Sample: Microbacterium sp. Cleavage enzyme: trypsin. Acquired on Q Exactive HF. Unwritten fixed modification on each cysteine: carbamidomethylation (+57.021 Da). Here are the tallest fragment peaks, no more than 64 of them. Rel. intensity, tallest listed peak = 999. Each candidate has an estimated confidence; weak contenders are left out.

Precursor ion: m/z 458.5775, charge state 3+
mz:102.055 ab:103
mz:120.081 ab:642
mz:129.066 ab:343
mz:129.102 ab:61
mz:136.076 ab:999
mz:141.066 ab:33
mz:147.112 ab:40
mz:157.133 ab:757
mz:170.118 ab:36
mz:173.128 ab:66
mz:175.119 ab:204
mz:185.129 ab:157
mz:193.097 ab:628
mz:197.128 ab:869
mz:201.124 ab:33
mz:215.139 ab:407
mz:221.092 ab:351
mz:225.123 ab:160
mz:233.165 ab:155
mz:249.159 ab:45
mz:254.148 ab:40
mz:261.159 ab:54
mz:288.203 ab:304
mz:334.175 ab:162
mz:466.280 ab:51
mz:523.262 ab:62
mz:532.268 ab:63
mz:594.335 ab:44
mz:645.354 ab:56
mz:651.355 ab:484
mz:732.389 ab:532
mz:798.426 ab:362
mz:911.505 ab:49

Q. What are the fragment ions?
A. 147.112 -> y1+; 466.280 -> y3+; 594.335 -> y4+; 651.355 -> y5+; 798.426 -> y6+; 911.505 -> y7+; 129.102 -> y1-H2O+; 225.123 -> b2-H2O+; 102.055 -> a1+; 215.139 -> a2+; 334.175 -> int. IGY; 120.081 -> immonium F; 136.076 -> immonium Y

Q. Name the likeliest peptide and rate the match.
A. EIGYLFGQYRK
Match probability: 0.99

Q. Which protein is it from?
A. NADP-specific glutamate dehydrogenase (gdhA, A0ACD4B3I3, Microbacterium maritypicum), residues 184 to 194.